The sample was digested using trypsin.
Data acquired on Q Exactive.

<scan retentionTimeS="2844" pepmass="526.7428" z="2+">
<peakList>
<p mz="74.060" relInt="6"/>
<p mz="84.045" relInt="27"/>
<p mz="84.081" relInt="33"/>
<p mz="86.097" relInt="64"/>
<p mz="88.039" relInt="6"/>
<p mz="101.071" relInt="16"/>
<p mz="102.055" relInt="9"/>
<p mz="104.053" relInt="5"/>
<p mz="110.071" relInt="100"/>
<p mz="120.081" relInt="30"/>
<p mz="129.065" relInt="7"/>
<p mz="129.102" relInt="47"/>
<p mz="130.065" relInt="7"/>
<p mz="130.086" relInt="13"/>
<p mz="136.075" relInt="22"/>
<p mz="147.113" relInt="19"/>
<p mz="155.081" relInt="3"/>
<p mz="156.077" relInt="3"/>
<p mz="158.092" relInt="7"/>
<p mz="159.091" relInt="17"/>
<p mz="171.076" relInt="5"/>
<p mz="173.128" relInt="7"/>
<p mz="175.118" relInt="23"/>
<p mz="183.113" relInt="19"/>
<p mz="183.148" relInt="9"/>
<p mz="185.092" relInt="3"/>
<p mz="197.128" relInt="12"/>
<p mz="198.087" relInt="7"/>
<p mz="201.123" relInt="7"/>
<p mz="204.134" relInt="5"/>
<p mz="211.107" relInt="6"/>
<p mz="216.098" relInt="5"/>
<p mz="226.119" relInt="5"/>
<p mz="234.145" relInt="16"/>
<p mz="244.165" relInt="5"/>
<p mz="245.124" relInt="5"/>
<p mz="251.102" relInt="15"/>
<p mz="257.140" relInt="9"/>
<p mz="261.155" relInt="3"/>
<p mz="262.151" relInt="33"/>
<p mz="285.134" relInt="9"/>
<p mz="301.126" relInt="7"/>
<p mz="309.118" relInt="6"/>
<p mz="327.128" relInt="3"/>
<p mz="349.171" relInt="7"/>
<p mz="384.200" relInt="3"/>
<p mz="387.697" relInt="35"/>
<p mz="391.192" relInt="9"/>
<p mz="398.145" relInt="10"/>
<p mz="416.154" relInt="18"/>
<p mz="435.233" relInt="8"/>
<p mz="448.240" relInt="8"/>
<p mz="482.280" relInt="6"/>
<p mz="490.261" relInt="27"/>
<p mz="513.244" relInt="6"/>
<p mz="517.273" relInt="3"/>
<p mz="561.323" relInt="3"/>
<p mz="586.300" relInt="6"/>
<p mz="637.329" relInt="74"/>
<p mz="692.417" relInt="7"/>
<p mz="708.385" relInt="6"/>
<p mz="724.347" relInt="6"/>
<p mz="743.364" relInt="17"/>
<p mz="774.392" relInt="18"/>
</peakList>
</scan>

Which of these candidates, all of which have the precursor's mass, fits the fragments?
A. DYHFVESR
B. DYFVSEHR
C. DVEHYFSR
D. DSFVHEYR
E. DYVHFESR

Chosen: A (DYHFVESR). b and y ions that find a matching peak: 8 for A, 3 for B, 2 for C, 1 for D and 5 for E.

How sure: high, 99%
Explained peaks:
110.071  H immonium
637.329  y5
387.697  y6^2
262.151  y2
120.081  F immonium
490.261  y4
84.045  E-H2O immonium
175.118  y1
136.075  Y immonium
774.392  y6
416.154  b3
251.102  a2
398.145  b3-H2O
257.140  int(HF-CO)
391.192  y3
102.055  E immonium
285.134  int(HF)
301.126  int(YH)
158.092  y1-NH3
88.039  a1
513.244  int(HFVE)
245.124  y2-NH3
384.200  int(HFV)